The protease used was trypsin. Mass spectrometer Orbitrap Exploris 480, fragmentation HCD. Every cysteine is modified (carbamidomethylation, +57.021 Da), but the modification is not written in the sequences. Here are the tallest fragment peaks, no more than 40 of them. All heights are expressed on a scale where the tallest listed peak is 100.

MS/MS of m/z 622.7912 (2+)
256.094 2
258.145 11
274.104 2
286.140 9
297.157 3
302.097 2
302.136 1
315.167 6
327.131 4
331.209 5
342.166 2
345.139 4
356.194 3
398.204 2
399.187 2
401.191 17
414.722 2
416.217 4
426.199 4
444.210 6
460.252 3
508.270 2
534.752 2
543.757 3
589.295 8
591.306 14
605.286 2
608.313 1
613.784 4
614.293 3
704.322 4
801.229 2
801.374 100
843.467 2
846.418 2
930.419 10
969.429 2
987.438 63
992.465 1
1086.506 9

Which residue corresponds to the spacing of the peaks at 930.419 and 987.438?
The gap equals 57.019 and corresponds to glycine (G), which has a residue mass of 57.021.

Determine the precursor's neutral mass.
1243.568 Da, the result of (m/z minus 1.00728) times 2.

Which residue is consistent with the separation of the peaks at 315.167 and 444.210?
The residue matching the gap of 129.043 is glutamate (E), residue mass 129.043.

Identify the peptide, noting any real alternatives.
SAVGEPDEEGVR, probability 99%

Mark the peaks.
y3 (331.209), y4 (460.252), y5 (589.295), y6 (704.322), y7 (801.374), y7^2 (401.191), y8 (930.419), y9 (987.438), y10 (1086.506), y10^2 (543.757), b3 (258.145), b4 (315.167), b5 (444.210), y9-H2O (969.429), y10-H2O^2 (534.752), b4-H2O (297.157), b5-H2O (426.199), a5 (416.217), prec-H2O^2 (613.784), int. VGE (286.140)

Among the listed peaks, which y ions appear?
y3, y4, y5, y6, y7, y8, y9 and y10.

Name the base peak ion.
m/z 801.374 is labelled y7, which refers to the last 7 residues (PDEEGVR), charge 1+.